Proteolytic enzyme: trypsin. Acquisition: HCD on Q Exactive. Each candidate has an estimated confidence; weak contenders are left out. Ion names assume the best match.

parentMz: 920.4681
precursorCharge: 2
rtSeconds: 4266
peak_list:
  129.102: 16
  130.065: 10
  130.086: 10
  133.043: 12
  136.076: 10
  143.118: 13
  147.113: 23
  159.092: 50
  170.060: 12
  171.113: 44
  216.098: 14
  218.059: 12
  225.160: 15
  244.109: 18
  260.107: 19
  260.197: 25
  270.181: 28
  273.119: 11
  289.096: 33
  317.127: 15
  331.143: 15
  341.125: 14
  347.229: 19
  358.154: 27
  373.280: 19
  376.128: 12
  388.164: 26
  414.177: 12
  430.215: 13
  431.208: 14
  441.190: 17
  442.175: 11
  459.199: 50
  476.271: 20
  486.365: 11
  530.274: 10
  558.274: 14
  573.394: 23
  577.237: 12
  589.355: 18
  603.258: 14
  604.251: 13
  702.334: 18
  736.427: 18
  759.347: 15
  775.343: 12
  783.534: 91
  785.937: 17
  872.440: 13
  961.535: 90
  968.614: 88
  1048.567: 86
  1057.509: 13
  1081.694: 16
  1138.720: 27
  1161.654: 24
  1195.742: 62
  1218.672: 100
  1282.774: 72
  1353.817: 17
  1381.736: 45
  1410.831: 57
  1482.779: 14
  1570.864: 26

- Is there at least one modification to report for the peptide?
  No.

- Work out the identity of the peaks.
  1218.672 = y11, 961.535 = y8, 1048.567 = y9, 459.199 = b4, 159.092 = immonium W, 1381.736 = y12, 358.154 = b3, 260.197 = y2, 1161.654 = y10, 147.113 = y1, 476.271 = y4, 347.229 = y3, 244.109 = b2, 736.427 = y6, 589.355 = y5, 441.190 = b4-H2O, 129.102 = y1-H2O, 216.098 = internal NT, 341.125 = b3-NH3, 1482.779 = y13, 604.251 = b5-H2O, 775.343 = b7-NH3, 273.119 = internal GNT, 442.175 = b4-NH3, 136.076 = immonium Y, 130.086 = y1-NH3

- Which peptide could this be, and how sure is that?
  WGNTYGLSPQFLESLK (99%)
Probably mixed in: VAVC(+57.02)GASGGIGQPLSLLLK, 2+, precursor 920.52. Ions: 171.113 = b2, 270.181 = b3, 373.280 = y3, 430.215 = b4, 486.365 = y4, 558.274 = b6, 573.394 = y5, 759.347 = b9, 783.534 = y7, 968.614 = y9, 1057.509 = b12, 1081.694 = y10, 1138.720 = y11, 1195.742 = y12, 1282.774 = y13, 1353.817 = y14, 1410.831 = y15, 1570.864 = y16